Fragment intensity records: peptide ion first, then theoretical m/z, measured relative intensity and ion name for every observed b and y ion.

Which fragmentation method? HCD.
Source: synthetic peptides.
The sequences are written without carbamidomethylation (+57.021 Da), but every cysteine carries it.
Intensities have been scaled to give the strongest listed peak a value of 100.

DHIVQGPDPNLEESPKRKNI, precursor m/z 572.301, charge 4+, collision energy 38
132.102 26 y1
253.093 100 b2
366.177 93 b3
374.240 7 y3
378.248 11 y6²⁺
421.764 6 y7²⁺
465.246 38 b4
530.341 13 y4
550.807 15 y9²⁺
593.304 8 b5
607.349 13 y10²⁺
650.326 17 b6
664.370 12 y11²⁺
712.896 20 y12²⁺
755.489 30 y6
842.521 40 y7
971.563 30 y8
1100.606 32 y9

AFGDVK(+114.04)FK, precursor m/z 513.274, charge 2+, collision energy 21
147.113 3 y1
219.113 39 b2
276.134 5 b3
294.181 6 y2
391.161 6 b4
404.222 5 y6²⁺
477.756 32 y7²⁺
490.230 5 b5
536.319 13 y3
635.388 11 y4
732.367 4 b6
750.414 8 y5
807.436 100 y6
879.436 3 b7
954.504 2 y7

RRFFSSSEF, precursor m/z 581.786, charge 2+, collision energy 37
166.086 100 y1
295.129 5 y2
304.177 9 b4²⁺
313.210 10 b2
347.693 16 b5²⁺
382.161 2 y3
391.209 17 b6²⁺
434.725 27 b7²⁺
460.278 2 b3
499.246 96 b8²⁺
556.225 2 y5
607.346 4 b4
694.378 4 b5
781.410 5 b6
868.442 2 b7
997.485 2 b8
1006.463 3 y8

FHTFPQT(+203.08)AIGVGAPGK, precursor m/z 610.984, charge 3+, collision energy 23
147.113 1 y1
285.135 79 b2
301.187 65 y3
349.713 8 y8²⁺
372.224 7 y4
379.685 7 b6²⁺
386.182 36 b3
429.246 30 y5
528.314 14 y6
533.251 44 b4
537.295 16 y10²⁺
585.336 100 y7
698.420 34 y8
758.362 10 b6
769.457 11 y9

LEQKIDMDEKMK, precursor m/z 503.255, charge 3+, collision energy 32
147.113 56 y1
243.134 79 b2
268.149 11 y4²⁺
278.153 61 y2
325.663 7 y5²⁺
364.203 9 b6²⁺
371.193 12 b3
391.183 19 y6²⁺
406.248 39 y3
448.696 7 y7²⁺
499.287 21 b4
505.238 9 y8²⁺
535.291 60 y4
551.758 9 b9²⁺
569.286 54 y9²⁺
612.372 9 b5
615.805 25 b10²⁺
633.315 37 y10²⁺
650.318 72 y5
681.326 7 b11²⁺
697.836 61 y11²⁺
727.398 21 b6
781.358 56 y6
858.439 2 b7
896.385 100 y7
973.466 7 b8
1009.469 84 y8
1102.509 11 b9
1137.564 21 y9

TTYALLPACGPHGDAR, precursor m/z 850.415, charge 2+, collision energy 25
175.119 4 y1
203.103 2 b2
246.156 6 y2
366.166 2 b3
437.203 9 b4
519.233 7 y10²⁺
550.287 14 b5
575.775 5 y11²⁺
632.317 2 y12²⁺
652.316 2 y6
663.371 13 b6
709.338 2 y7
749.367 6 y14²⁺
869.368 2 y8
940.405 2 y9
1037.458 100 y10
1150.542 14 y11
1263.626 6 y12
1334.663 2 y13
1454.673 4 b14

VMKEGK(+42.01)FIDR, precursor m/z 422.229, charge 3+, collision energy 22
175.119 3 y1
231.116 4 b2
275.653 1 y4²⁺
290.146 4 y2
358.194 4 b6²⁺
403.230 8 y3
517.785 61 y8²⁺
550.298 11 y4
583.305 100 y9²⁺
715.381 2 b6
777.425 4 y6
906.468 9 y7

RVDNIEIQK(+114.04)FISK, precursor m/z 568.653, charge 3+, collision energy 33
147.113 10 y1
234.145 28 y2
243.127 2 b4²⁺
256.177 2 b2
299.669 3 b5²⁺
347.229 10 y3
364.190 5 b6²⁺
371.204 15 b3
432.751 2 y6²⁺
485.247 84 b4
489.293 7 y7²⁺
494.297 23 y4
598.331 68 b5
605.831 3 b9²⁺
727.373 100 b6
736.435 36 y5
840.457 22 b7
864.494 34 y6
968.516 13 b8
977.578 29 y7
1106.620 11 y8

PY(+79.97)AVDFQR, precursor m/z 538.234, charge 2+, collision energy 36
175.119 43 y1
303.178 10 y2
341.090 78 b2
412.127 41 b3
450.246 100 y3
511.195 20 b4
565.273 40 y4
626.222 41 b5
664.341 28 y5
735.378 100 y6
773.291 5 b6
901.349 1 b7
978.408 78 y7

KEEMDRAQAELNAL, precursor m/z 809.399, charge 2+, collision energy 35
132.102 15 y1
203.139 24 y2
258.145 15 b2
317.182 10 y3
387.187 7 b3
430.266 2 y4
494.729 21 b8²⁺
518.228 3 b4
530.248 33 b9²⁺
594.769 100 b10²⁺
633.255 7 b5
651.311 47 b11²⁺
708.333 53 b12²⁺
743.851 16 b13²⁺
789.356 9 b6
860.393 11 b7
985.543 9 y9
988.452 24 b8
1059.489 20 b9
1100.569 6 y10
1188.531 58 b10
1231.610 5 y11
1301.615 12 b11
1360.653 11 y12
1415.658 6 b12
1489.695 5 y13

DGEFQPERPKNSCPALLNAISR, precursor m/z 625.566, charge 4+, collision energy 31
173.056 17 b2
175.119 13 y1
262.151 12 y2
302.098 43 b3
337.203 4 y6²⁺
375.235 25 y3
446.272 32 y4
449.167 16 b4
477.790 4 y9²⁺
480.215 3 b8²⁺
515.897 6 b13³⁺
548.247 4 b14³⁺
560.315 100 y5
571.927 1 b15³⁺
577.225 14 b5
641.679 4 y17³⁺
673.399 55 y6
684.365 6 y18³⁺
709.009 3 b19³⁺
722.390 3 y13²⁺
733.388 9 y19³⁺
770.917 1 y14²⁺
773.341 29 b13²⁺
776.402 3 y20³⁺
786.483 33 y7
857.386 17 b15²⁺
913.928 13 b16²⁺
954.573 6 y9
959.422 9 b8
962.015 12 y17²⁺
970.470 10 b17²⁺
1027.492 1 b18²⁺